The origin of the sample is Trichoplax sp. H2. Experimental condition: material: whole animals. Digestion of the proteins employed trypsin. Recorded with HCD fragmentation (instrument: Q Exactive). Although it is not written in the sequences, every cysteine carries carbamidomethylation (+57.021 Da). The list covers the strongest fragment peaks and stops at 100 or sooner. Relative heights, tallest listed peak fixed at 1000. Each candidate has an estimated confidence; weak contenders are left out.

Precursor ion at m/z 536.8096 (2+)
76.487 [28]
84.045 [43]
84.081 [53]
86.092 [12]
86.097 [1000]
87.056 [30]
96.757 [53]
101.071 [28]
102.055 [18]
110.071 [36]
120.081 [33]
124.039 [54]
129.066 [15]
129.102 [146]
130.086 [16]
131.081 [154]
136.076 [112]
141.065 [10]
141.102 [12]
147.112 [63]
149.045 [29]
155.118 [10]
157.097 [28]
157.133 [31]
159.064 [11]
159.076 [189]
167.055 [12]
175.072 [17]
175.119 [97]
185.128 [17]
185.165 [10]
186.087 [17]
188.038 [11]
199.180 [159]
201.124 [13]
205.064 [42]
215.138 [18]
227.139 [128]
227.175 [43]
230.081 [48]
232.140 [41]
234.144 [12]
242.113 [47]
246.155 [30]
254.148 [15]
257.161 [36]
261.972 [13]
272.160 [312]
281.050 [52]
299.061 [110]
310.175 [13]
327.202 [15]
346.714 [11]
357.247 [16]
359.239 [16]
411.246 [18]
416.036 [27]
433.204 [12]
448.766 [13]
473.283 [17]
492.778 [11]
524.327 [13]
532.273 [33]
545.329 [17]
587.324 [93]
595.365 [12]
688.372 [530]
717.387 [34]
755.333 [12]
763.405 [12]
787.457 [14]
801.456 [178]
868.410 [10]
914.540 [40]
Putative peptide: SALITNNLAR
How sure: 0.99
Other contenders: none
Mods: none; Formula: C45H81N15O15; Monoisotopic mass: 1071.6037 Da; Backbone bonds with an ion: 8 of 9; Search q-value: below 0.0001; From protein: 40S ribosomal protein S12 (TRIADDRAFT_36212, B3S0X8); Observed mass: 1071.605 Da; Stretches of unproven order: S1-A2
Assigned peaks:
86.097 L/I immonium
87.056 N immonium
131.081 a2
141.065 b2-18
157.133 internal AL-28
159.076 b2
175.119 y1
185.128 internal AL
199.180 internal LI-28
215.138 internal IT
227.175 internal LI
246.155 y2
254.148 b3-18
272.160 b3
359.239 y3
448.766 y8-18^2+
473.283 y4
587.324 y5
688.372 y6
801.456 y7
914.540 y8